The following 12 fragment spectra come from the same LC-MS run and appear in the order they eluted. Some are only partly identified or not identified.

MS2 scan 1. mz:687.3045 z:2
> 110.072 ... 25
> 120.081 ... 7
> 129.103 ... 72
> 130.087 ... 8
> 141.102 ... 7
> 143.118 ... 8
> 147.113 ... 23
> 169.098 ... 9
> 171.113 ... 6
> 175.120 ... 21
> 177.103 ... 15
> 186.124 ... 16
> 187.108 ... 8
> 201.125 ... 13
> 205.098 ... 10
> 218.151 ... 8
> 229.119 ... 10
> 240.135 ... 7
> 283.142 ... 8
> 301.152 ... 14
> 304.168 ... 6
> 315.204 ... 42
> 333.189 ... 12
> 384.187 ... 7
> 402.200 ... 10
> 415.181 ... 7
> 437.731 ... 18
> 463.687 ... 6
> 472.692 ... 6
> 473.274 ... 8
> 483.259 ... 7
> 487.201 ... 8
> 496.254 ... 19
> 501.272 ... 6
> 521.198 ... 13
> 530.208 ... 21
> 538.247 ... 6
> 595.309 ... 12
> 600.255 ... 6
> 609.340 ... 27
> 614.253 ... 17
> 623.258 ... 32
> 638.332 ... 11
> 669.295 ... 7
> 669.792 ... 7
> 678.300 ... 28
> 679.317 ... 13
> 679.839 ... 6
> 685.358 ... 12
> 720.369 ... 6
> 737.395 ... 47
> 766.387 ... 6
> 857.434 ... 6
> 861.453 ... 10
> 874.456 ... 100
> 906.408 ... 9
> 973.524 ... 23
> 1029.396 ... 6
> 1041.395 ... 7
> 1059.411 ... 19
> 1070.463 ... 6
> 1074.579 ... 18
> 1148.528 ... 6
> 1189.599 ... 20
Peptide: GFVASNSKDDPAK with a calcium ion in place of two protons (+37.947 Da); the site is not settled
Estimated confidence: 90%
Other possibilities: none found
Explained peaks:
- immonium F, 120.081
- y1-H2O, 129.103
- y1-NH3, 130.087
- y1, 147.113
- a2, 177.103
- y2-NH3, 201.125
- b2, 205.098
- y2, 218.151
- b3, 304.168
- y3, 315.204
- b9-H2O 2+, 463.687
- b9 2+, 472.692
- b10-H2O 2+, 521.198
- b10 2+, 530.208
- b12 2+, 614.253
- precursor-H2O 2+, 678.300
- b10-H2O, 1041.395
- b10, 1059.411

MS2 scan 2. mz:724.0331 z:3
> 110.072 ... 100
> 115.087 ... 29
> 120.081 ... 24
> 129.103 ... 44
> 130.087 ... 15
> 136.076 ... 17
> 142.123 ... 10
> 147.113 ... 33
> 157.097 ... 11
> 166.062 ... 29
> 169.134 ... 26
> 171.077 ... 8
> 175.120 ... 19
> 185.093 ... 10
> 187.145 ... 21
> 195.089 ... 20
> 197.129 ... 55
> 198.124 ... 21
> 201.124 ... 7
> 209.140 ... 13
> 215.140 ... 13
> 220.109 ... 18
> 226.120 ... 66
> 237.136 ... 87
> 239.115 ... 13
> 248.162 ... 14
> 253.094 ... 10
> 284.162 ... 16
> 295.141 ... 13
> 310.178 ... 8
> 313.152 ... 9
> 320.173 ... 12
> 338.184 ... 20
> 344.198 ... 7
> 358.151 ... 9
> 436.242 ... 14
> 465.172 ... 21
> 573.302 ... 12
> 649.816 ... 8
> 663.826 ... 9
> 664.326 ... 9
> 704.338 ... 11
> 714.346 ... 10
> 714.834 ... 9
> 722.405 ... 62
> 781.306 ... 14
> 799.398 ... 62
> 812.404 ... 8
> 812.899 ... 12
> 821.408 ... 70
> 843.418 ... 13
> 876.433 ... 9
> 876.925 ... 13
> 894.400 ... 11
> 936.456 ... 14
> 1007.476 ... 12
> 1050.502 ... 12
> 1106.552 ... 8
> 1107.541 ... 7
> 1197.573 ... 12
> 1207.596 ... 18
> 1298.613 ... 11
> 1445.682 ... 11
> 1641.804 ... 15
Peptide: LTSPQPVFTFNHPEHSTTK at M+2
Estimated confidence: 99%
Other possibilities: none found
Explained peaks:
- immonium H, 110.072
- immonium F, 120.081
- y1-H2O, 129.103
- y1-NH3, 130.087
- y1, 147.113
- internal SP-CO, 157.097
- internal SP, 185.093
- a2, 187.145
- b2-H2O, 197.129
- internal PQ-CO, 198.124
- b2, 215.140
- internal PQ, 226.120
- y2, 248.162
- b3-H2O, 284.162
- internal SPQ-H2O, 295.141
- internal SPQ, 313.152
- internal PVF, 344.198
- y4, 436.242
- y5, 573.302
- y11 2+, 649.816
- y12-H2O 2+, 714.346
- y12-NH3 2+, 714.834
- y7, 799.398
- y14-H2O 2+, 812.404
- y14-NH3 2+, 812.899
- y14 2+, 821.408
- y15-H2O 2+, 876.433
- y15-NH3 2+, 876.925
- y8, 936.456
- y9, 1050.502
- y10, 1197.573
- y11, 1298.613
- y12, 1445.682
- y14, 1641.804

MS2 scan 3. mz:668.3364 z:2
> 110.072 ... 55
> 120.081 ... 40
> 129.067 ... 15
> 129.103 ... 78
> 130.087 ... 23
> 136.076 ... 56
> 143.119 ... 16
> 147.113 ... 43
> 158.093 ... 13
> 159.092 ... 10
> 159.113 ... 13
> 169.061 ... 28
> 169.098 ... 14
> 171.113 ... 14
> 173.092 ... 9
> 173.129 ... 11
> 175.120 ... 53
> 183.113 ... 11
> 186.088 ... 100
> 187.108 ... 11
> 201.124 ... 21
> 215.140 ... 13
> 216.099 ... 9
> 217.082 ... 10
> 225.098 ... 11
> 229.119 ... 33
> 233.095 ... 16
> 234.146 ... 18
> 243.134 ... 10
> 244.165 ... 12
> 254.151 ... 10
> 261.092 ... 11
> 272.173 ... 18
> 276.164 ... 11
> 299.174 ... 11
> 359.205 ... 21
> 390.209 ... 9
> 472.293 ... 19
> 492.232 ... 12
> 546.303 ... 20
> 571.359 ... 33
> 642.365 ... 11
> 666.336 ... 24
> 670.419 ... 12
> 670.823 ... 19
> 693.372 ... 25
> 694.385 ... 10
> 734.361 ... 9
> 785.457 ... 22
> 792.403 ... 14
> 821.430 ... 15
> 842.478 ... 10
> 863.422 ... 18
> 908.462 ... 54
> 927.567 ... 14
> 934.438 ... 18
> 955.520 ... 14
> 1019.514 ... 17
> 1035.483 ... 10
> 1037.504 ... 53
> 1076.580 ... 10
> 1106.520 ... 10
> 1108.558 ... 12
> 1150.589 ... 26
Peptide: VSESM[+15.9949]DVVLSPR at M+1
Estimated confidence: 99%
Other possibilities: none found
Explained peaks:
- y1-NH3, 158.093
- a2, 159.113
- b2-H2O, 169.098
- y1, 175.120
- b2, 187.108
- y2, 272.173
- y3, 359.205
- y4, 472.293
- y5, 571.359
- y6, 670.419
- y7, 785.457
- y9-CH4SO, 955.520
- y9, 1019.514

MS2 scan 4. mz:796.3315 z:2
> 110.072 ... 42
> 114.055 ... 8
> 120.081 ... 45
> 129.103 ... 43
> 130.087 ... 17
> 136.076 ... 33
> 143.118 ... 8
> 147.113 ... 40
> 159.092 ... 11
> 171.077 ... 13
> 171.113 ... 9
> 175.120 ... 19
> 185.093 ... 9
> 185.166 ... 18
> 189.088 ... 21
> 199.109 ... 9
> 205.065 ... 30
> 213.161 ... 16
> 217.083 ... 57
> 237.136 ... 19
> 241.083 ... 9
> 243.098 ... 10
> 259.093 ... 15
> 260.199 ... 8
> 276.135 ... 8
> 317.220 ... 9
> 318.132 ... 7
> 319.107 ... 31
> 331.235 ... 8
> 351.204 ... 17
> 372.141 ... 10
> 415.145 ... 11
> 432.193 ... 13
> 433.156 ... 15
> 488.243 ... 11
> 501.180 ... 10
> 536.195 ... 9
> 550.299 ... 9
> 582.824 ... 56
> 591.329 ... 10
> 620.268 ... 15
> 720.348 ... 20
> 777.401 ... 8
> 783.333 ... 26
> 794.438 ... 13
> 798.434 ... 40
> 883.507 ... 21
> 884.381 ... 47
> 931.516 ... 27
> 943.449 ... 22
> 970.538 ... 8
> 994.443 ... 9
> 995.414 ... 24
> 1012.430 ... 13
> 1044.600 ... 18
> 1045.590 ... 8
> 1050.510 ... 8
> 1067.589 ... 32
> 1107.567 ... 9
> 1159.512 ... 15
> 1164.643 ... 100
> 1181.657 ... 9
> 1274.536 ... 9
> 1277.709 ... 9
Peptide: TDTDFQTYN[-17.0265]GDGFK
Estimated confidence: 70%
Other possibilities: none found
Explained peaks:
- immonium F, 120.081
- y1-H2O, 129.103
- y1-NH3, 130.087
- immonium Y, 136.076
- y1, 147.113
- a2, 189.088
- b2, 217.083
- b3, 318.132
- y3, 351.204
- b4-H2O, 415.145
- b4, 433.156
- y6, 620.268
- y7, 783.333
- y8, 884.381
- y9-NH3, 995.414
- y10, 1159.512
- y11, 1274.536

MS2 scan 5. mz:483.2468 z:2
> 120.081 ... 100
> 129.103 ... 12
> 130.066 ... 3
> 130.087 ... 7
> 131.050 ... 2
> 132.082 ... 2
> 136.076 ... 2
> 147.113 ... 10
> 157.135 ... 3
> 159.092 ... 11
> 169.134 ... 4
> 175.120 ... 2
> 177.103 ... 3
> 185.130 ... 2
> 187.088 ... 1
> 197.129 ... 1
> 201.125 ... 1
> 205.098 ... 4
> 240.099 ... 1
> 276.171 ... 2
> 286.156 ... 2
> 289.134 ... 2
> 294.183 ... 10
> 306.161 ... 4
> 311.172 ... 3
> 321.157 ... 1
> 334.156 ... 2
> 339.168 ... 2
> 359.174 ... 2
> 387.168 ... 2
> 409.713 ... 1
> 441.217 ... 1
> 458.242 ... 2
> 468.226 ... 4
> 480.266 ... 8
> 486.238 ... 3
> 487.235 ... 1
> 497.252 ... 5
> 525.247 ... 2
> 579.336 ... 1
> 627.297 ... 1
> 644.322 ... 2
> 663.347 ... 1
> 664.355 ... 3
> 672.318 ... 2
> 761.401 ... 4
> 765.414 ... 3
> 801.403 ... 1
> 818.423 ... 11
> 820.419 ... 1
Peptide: FGE[-18.0106]AVWFK
Estimated confidence: 85%
Other possibilities: none found
Explained peaks:
- immonium F, 120.081
- y1-H2O, 129.103
- y1-NH3, 130.087
- y1, 147.113
- immonium W, 159.092
- a2, 177.103
- b2-H2O, 187.088
- b2, 205.098
- internal GE[-18.0106]A, 240.099
- y2-H2O, 276.171
- internal VW, 286.156
- y2, 294.183
- internal WF-CO, 306.161
- internal WF, 334.156
- internal GE[-18.0106]AV, 339.168
- a4, 359.174
- b4, 387.168
- y7 2+, 409.713
- a5, 458.242
- b5-H2O, 468.226
- y3, 480.266
- b5, 486.238
- y4, 579.336
- a6, 644.322
- b6, 672.318
- y6, 761.401
- y7-NH3, 801.403
- y7, 818.423

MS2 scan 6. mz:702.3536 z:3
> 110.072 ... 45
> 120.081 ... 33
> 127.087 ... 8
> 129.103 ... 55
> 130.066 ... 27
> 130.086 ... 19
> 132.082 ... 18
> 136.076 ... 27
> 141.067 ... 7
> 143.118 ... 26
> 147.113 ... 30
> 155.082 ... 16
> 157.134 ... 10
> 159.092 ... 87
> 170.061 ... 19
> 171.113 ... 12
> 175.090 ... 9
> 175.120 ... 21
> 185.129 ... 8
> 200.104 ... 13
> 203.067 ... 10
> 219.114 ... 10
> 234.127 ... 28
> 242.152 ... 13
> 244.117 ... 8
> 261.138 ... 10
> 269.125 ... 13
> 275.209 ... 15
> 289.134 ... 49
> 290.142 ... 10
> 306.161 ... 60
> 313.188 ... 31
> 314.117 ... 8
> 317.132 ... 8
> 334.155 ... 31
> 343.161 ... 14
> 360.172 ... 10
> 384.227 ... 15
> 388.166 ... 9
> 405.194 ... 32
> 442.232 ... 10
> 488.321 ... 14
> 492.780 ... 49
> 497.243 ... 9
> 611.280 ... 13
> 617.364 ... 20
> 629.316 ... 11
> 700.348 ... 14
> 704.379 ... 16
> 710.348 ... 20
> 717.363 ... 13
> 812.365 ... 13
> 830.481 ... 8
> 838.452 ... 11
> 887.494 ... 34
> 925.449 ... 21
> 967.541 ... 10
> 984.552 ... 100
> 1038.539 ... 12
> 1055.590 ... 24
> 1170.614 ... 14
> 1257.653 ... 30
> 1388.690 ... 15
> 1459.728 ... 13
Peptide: WFALQAMSDAPGNVENVKK
Estimated confidence: 75%
Other possibilities: none found
Explained peaks:
- immonium F, 120.081
- internal PG-CO, 127.087
- y1-H2O, 129.103
- y1-NH3, 130.086
- y1, 147.113
- internal PG, 155.082
- internal AL-CO, 157.134
- immonium W, 159.092
- internal AL, 185.129
- internal QA, 200.104
- internal SD, 203.067
- internal FA, 219.114
- internal LQ, 242.152
- internal PGN, 269.125
- y2, 275.209
- a2, 306.161
- internal ALQ, 313.188
- b2, 334.155
- internal NVE, 343.161
- internal ALQA, 384.227
- b3, 405.194
- internal VENV, 442.232
- y4, 488.321
- y9 2+, 492.780
- internal PGNVEN, 611.280
- y5, 617.364
- b6-NH3, 700.348
- y7, 830.481
- y8, 887.494
- y9, 984.552
- y10, 1055.590
- y11, 1170.614
- y12, 1257.653
- y13, 1388.690
- y14, 1459.728

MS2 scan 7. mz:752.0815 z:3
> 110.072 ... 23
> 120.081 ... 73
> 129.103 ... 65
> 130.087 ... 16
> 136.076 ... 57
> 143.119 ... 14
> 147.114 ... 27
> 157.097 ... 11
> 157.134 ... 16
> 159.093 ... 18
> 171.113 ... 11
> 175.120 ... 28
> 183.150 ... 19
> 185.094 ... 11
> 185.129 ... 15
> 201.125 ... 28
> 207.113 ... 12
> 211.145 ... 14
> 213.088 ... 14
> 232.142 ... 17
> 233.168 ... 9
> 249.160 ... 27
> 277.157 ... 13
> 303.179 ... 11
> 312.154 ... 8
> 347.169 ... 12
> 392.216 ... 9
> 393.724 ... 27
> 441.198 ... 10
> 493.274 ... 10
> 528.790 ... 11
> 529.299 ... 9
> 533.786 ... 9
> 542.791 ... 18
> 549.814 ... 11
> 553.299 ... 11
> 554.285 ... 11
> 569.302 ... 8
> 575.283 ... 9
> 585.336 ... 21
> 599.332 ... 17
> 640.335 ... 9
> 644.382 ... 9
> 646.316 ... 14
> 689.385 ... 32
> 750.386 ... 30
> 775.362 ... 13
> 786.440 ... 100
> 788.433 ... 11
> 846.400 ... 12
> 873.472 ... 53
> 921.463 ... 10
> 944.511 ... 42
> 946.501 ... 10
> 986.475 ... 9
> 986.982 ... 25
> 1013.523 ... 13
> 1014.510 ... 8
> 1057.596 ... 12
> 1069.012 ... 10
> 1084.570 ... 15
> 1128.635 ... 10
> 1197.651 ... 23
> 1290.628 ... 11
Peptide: IPDVEKP[+15.9949]AFLAIASPPSLASSK
Estimated confidence: 70%
Other possibilities: none found
Explained peaks:
- immonium F, 120.081
- y1-H2O, 129.103
- y1-NH3, 130.087
- y1, 147.114
- internal P[+15.9949]A-CO, 157.097
- internal LA-CO, 157.134
- a2, 183.150
- internal P[+15.9949]A, 185.094
- internal LA, 185.129
- internal SL, 201.125
- b2, 211.145
- internal PD, 213.088
- y4, 392.216
- y8 2+, 393.724
- internal PDVE, 441.198
- y11 2+, 529.299
- internal PPSLAS, 553.299
- b5, 554.285
- b11 2+, 599.332
- y7, 689.385
- y8, 786.440
- y9, 873.472
- y10, 944.511
- y11, 1057.596
- y12, 1128.635
- b11, 1197.651

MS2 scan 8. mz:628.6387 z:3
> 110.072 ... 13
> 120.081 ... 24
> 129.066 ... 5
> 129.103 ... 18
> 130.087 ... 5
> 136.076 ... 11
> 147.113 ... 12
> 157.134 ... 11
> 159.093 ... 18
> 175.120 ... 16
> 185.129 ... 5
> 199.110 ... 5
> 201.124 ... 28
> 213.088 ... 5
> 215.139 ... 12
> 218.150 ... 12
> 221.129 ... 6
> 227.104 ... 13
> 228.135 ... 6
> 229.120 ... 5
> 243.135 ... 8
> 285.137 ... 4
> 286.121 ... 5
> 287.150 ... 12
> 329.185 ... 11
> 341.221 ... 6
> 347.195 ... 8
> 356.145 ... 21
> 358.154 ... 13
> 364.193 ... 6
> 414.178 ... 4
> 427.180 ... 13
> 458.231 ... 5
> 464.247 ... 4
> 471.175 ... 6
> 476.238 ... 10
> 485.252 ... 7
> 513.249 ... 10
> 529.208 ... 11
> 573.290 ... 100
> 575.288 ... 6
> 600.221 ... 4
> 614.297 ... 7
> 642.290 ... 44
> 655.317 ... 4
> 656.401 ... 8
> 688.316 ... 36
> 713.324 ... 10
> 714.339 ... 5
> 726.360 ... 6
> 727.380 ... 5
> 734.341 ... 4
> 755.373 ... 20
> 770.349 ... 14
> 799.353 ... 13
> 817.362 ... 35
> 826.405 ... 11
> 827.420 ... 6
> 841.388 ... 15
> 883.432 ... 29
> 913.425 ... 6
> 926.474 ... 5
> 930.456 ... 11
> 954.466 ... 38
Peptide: IDFHE[+14.0157]VAGALEDPEEAK
Estimated confidence: 35%
Other possibilities: ID[+14.0157]FHEVAGALEDPEEAK (10%)
Positional isomers that this scan does not fully resolve.
Explained peaks, assuming the first:
- immonium H, 110.072
- immonium F, 120.081
- internal AG, 129.066
- y1-H2O, 129.103
- y1-NH3, 130.087
- y1, 147.113
- internal AL-CO, 157.134
- internal AL, 185.129
- internal PE-CO, 199.110
- a2, 201.124
- internal DP, 213.088
- internal E[+14.0157]V-CO, 215.139
- y2, 218.150
- internal PE, 227.104
- internal VAG, 228.135
- b2, 229.120
- internal E[+14.0157]V, 243.135
- internal FH, 285.137
- y5 2+, 287.150
- y3-H2O, 329.185
- y3, 347.195
- internal PEE, 356.145
- y4-H2O, 458.231
- internal EDPE, 471.175
- y4, 476.238
- a4, 485.252
- b4, 513.249
- y5, 573.290
- y6, 688.316
- a6, 727.380
- b6, 755.373
- y7-H2O, 799.353
- y7, 817.362
- b7, 826.405
- b8, 883.432
- y8-NH3, 913.425
- a9, 926.474
- y8, 930.456
- b9, 954.466

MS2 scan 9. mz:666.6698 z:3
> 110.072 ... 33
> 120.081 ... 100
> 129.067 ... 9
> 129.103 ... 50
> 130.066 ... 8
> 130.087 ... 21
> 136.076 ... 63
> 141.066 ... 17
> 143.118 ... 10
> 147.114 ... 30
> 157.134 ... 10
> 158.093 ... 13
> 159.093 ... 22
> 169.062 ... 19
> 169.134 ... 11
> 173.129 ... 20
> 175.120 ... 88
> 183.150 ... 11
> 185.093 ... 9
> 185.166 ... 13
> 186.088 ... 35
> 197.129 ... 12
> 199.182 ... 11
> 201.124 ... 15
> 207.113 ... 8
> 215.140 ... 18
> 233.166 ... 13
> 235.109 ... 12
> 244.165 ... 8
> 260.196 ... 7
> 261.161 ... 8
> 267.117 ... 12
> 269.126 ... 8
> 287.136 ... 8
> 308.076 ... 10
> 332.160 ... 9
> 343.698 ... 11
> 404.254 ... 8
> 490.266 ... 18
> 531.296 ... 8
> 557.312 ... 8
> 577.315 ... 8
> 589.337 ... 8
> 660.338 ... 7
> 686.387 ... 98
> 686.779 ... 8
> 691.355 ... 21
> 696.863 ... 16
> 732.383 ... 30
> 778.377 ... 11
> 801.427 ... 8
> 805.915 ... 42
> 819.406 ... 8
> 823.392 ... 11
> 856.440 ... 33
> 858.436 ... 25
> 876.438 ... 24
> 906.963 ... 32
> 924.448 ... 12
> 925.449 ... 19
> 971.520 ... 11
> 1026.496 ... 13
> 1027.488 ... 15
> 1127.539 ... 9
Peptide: no confident match

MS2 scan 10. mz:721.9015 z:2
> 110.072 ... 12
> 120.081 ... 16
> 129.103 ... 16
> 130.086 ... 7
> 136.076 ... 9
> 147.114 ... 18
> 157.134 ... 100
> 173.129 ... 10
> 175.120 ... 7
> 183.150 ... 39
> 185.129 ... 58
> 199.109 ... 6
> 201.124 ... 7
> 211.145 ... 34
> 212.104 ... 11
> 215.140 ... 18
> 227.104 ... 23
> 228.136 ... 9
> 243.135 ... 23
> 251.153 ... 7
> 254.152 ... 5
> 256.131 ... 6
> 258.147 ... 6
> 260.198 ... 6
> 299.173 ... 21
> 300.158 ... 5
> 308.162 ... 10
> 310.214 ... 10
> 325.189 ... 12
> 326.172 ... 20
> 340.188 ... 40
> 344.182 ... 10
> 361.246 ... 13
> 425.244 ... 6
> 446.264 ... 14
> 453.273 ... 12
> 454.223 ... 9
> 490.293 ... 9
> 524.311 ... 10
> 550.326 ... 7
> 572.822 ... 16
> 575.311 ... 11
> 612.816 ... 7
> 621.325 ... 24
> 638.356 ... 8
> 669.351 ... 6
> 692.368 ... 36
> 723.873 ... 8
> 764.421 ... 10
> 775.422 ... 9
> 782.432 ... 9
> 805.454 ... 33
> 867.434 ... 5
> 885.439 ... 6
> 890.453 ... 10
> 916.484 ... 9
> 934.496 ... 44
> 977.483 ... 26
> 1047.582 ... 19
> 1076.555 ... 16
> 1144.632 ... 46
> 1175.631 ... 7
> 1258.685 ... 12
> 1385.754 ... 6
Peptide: AINPLELAM[+15.9949]E[+14.0157]ALK
Estimated confidence: 85%
Other possibilities: none found
Explained peaks:
- y1-H2O, 129.103
- y1-NH3, 130.086
- y1, 147.114
- a2, 157.134
- internal PL-CO, 183.150
- b2, 185.129
- internal PL, 211.145
- internal NP, 212.104
- internal LE-CO, 215.140
- internal IN, 228.136
- internal LE, 243.135
- y2, 260.198
- b3, 299.173
- internal INP, 325.189
- internal PLE, 340.188
- internal PLEL, 453.273
- internal PLELA, 524.311
- y10 2+, 572.822
- y5, 621.325
- b6, 638.356
- y6, 692.368
- y7, 805.454
- y8-H2O, 916.484
- y8, 934.496
- y9, 1047.582
- y10, 1144.632
- y11, 1258.685

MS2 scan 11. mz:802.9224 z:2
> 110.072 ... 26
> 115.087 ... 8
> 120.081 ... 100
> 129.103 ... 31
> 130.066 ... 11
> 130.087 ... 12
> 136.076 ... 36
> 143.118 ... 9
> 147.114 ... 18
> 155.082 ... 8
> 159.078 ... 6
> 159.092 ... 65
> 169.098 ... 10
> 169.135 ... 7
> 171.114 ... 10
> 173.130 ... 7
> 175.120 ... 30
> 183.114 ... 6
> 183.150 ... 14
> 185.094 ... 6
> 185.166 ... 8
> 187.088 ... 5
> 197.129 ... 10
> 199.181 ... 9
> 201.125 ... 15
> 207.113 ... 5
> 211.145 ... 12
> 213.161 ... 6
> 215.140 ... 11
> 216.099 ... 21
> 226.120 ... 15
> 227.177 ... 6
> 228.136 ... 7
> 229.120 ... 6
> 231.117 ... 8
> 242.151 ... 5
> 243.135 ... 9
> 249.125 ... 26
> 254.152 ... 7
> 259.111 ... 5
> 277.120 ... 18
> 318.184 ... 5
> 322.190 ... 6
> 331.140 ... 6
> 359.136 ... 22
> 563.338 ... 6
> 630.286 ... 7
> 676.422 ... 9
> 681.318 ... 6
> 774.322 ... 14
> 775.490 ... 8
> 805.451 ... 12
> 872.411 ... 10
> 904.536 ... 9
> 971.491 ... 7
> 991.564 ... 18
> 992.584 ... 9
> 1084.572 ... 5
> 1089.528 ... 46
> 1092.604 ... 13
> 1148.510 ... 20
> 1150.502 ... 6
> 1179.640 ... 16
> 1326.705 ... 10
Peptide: EFFSTSEVLQIFR at M+2
Estimated confidence: 90%
Other possibilities: none found
Explained peaks:
- immonium F, 120.081
- y1, 175.120
- a2, 249.125
- b2-H2O, 259.111
- b2, 277.120
- y2, 322.190
- y4, 563.338
- y5, 676.422
- y6, 775.490
- y7, 904.536
- y8, 991.564
- y9, 1092.604
- y10, 1179.640
- y11, 1326.705

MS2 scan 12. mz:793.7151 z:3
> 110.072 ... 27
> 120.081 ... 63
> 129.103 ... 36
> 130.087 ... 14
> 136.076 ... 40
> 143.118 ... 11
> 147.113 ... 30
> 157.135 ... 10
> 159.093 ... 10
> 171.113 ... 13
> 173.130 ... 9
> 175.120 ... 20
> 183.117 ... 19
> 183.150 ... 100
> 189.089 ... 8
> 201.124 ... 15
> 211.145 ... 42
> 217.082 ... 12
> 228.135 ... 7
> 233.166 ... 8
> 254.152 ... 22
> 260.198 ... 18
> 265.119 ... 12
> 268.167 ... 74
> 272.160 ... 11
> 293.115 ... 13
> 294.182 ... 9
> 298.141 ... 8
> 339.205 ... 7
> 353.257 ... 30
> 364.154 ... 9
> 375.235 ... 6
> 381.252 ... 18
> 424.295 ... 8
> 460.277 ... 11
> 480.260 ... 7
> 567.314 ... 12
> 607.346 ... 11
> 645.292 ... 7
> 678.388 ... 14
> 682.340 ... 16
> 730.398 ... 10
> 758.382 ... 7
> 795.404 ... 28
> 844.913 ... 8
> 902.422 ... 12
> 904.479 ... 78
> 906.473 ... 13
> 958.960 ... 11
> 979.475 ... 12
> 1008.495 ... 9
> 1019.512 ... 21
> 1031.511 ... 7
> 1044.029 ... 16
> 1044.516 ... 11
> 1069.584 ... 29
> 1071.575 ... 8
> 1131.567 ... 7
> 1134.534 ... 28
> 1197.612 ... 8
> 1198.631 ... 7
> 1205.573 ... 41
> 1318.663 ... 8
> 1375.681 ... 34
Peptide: YEAVIDAYLDGLEASGLSDLSR and a sodium ion in place of a proton (+21.982 Da), position not fixed by the fragments
Estimated confidence: 30%
Other possibilities: none found
Explained peaks:
- immonium Y, 136.076
- y1, 175.120
- a2, 265.119
- b2, 293.115
- b3, 364.154
- y3, 375.235
- y16 2+, 844.913
- y17 2+, 902.422
- y18 2+, 958.960
- y19 2+, 1008.495
- y20 2+, 1044.029

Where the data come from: The enzyme used for digestion was trypsin. Which fragmentation method? HCD.